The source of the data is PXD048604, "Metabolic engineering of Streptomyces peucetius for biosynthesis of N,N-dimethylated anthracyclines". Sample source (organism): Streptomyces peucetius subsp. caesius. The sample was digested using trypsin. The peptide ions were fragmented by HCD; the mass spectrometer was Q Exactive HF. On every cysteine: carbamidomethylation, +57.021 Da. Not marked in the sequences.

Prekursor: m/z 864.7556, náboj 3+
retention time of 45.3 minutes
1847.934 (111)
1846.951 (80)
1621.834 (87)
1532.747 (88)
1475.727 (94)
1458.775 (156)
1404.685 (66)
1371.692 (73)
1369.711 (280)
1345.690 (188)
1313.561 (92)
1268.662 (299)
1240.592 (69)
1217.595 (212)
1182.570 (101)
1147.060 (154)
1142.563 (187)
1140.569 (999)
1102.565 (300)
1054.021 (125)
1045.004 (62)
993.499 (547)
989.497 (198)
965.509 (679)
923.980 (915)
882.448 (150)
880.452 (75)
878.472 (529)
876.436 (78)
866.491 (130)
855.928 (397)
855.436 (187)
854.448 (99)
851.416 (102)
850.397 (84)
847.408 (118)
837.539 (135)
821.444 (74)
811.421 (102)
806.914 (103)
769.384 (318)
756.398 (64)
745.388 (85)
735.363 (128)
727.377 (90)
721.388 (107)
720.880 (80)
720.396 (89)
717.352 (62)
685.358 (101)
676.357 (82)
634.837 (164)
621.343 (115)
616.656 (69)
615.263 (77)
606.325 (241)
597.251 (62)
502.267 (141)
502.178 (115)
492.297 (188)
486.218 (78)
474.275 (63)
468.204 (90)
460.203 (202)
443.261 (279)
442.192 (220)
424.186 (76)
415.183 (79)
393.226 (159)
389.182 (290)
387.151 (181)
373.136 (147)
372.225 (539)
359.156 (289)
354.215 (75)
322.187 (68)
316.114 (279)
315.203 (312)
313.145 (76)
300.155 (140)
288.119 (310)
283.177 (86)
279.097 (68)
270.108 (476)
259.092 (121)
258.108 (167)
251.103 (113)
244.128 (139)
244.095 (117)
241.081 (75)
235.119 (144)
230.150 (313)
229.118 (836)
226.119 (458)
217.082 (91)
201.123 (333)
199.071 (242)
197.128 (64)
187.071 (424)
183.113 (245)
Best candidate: LDAGEEMPQYLKDHPVYYAGPAK - firm
PTMs: none
Calculated mass: 2591.2366 Da
Precursor neutral mass: 2591.245 Da
Residues whose order the peaks leave open: L1-D2, G4-E5, P8-Q9, P15-V16, P21-K23
What each peak is: a2 = 201.123, internal-AGP = 226.119, b2 = 229.118, internal-DAG = 244.095, internal-AGE = 258.108, b3 = 300.155, y3 = 315.203, internal-GEE = 316.114, y4-H2O = 354.215, y4 = 372.225, internal-DAGE = 373.136, internal-AGEE = 387.151, internal-PQY = 389.182, y5 = 443.261, b5-H2O = 468.204, b5 = 486.218, internal-PQYL = 502.267, b6-H2O = 597.251, y6 = 606.325, b6 = 615.263, y13-H2O++ = 720.880, y13-H2O++ M+1 = 721.388, internal-PQYLKD = 745.388, y7 = 769.384, y14++ = 811.421, y16++ = 923.980, y9 = 965.509, y17++ = 989.497, y18++ = 1054.021, y10 = 1102.565, y20++ = 1147.060, y21++ = 1182.570, y11 = 1217.595, y12 = 1345.690, y13 = 1458.775, y14 = 1621.834, y16 = 1846.951